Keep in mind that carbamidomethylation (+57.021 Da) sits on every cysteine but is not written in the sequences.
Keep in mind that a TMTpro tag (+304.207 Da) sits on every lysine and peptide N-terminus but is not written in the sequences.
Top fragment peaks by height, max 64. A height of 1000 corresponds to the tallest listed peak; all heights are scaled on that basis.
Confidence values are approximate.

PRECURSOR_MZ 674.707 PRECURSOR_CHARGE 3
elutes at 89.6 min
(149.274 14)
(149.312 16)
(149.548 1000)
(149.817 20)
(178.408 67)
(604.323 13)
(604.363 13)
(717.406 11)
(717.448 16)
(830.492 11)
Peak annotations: 604.323 is y5 | 604.363 is b3 | 717.406 is y6 | 717.448 is b4 | 830.492 is y7
Peptide call: AEVITCDVLLVCIGR (90%)
Calculated mass: 2021.0974 Da
Explained intensity: 6%
Cleavages seen: 5 of 14
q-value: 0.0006
Source protein: Dihydrolipoyl dehydrogenase, mitochondrial (DLD, P09622)
Protein positions: 301-315
Protein's organism: Homo sapiens

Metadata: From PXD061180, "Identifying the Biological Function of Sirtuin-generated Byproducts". The sample was obtained from Homo sapiens. Experimental condition: strain: HCT116; material: cell lysate; extract: soluble fraction after 48-58 °C heat gradient; multiplexed treatments: water control, O-acetyl-ADP-ribose, ADP-ribose, nicotinamide, NAD, AMP (1 mM each). Protease for the digest: trypsin. Mass spectrometer: Orbitrap Fusion Lumos. Fragmentation method: HCD.